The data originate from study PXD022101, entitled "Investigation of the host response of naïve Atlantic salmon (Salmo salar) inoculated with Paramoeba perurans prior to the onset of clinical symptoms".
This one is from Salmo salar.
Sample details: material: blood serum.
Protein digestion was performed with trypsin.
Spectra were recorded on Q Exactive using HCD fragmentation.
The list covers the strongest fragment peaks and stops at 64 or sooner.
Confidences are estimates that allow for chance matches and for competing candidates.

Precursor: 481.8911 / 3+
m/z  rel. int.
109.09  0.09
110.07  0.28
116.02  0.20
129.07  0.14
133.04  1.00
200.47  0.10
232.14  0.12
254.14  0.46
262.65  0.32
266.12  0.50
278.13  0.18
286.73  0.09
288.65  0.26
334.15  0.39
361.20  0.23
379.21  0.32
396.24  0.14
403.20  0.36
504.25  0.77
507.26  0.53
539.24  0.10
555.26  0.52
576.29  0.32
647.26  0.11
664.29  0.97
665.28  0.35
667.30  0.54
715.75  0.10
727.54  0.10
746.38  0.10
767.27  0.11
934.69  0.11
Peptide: HQLQC(cam)LC(cam)TGNGR, confident, 99%
Elemental formula: C56H94N22O19S2
Calculated monoisotopic mass: 1442.6507 Da
Explained intensity: 66%
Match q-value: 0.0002
Stretches of unproven order: H1-Q2, G9-N10, G11-R12
Ion assignments:
110.07 → imm. H
133.04 → imm. C(cam)
232.14 → y2
254.14 → b4++
266.12 → b2
334.15 → b5++
361.20 → b3-H2O
379.21 → b3
403.20 → y4
504.25 → y5
507.26 → b4
647.26 → y6-NH3
664.29 → y6
667.30 → b5